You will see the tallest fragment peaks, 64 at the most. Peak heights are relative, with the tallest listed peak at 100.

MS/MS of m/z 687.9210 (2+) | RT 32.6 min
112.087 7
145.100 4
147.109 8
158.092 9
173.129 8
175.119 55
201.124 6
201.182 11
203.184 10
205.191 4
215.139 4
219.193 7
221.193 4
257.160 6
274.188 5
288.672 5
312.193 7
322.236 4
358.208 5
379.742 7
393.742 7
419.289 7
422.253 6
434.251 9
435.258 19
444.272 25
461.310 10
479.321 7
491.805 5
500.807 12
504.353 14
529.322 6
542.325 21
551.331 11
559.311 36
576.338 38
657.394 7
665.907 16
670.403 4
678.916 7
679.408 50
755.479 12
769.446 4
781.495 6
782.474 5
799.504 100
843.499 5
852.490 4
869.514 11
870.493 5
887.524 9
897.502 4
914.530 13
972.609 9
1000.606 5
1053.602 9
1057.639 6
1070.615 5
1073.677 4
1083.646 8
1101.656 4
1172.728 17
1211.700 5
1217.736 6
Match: (itraq8)-RDPLTITVR - confident, 99%
Formula: C53[13C]7H107N18[15N]O17
Cleavages seen: 7 of 8
Measured neutral mass: 1373.827 Da
Annotated peaks:
799.504 y_7
175.119 y_1
679.408 precursor-NH3++
576.338 b_2
559.311 b_2-NH3
444.272 b_5++
542.325 b_7-H2O++
435.258 b_5-H2O++
914.530 y_8
500.807 b_6++
869.514 b_5-H2O
551.331 b_7++
461.310 b_1
887.524 b_5
972.609 a_6
158.092 y_1-NH3
173.129 internal TV-CO
1083.646 b_7-H2O
312.193 internal PLT
678.916 precursor-H2O++
393.742 b_4++
112.087 immonium R-NH3
201.124 internal TV
781.495 y_7-H2O
257.160 y_2-NH3
870.493 b_5-NH3
358.208 y_3-NH3
491.805 b_6-H2O++
274.188 y_2
782.474 y_7-NH3
1000.606 b_6
897.502 y_8-NH3
1101.656 b_7
769.446 b_4-NH3
215.139 internal LT

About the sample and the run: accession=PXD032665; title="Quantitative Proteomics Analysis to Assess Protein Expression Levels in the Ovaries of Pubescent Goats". This sample is of Capra hircus origin. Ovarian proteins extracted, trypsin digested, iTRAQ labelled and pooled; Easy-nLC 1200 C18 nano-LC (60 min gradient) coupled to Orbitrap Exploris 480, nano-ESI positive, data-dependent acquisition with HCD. Peptides were produced with trypsin as the protease.